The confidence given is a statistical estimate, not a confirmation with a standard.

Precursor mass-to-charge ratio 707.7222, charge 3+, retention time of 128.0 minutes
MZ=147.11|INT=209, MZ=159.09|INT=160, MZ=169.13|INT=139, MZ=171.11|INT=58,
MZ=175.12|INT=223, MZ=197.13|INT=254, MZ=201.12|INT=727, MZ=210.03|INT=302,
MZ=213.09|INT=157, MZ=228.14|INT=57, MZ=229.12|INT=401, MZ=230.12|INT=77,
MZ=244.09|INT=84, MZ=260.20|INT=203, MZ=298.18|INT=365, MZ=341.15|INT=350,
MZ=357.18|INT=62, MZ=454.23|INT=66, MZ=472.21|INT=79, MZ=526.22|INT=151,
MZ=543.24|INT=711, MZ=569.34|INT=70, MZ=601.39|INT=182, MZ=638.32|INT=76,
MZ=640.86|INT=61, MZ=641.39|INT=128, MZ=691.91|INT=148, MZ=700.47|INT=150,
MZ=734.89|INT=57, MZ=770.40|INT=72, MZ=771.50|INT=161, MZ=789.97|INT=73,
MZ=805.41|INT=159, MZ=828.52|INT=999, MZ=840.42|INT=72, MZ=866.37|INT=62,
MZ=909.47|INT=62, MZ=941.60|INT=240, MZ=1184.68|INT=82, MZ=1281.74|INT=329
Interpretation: DIENAPVTPDQLGAVIDLIK
How sure: 99%
Alternative assignments: none
Monoisotopic mass: 2120.1365 Da | Cleavages seen: 13 of 19
Matched peaks:
y8: 828.52
a2: 201.12
b5: 543.24
b2: 229.12
int. PVT: 298.18
int. PDQ: 341.15
y12: 1281.74
int. PV: 197.13
y9: 941.60
y1: 147.11
y2: 260.20
y5: 601.39
y7: 771.50
int. PD: 213.09
b5-NH3: 526.22
y6: 700.47
y13^2: 691.91
int. PV-CO: 169.13
int. EN: 244.09
y11: 1184.68
b4: 472.21
y15^2: 789.97
b8: 840.42
int. PDQL: 454.23
int. IEN: 357.18
int. LG: 171.11
int. GAV: 228.14

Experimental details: Protein digestion was performed with trypsin. These spectra were measured on Q Exactive.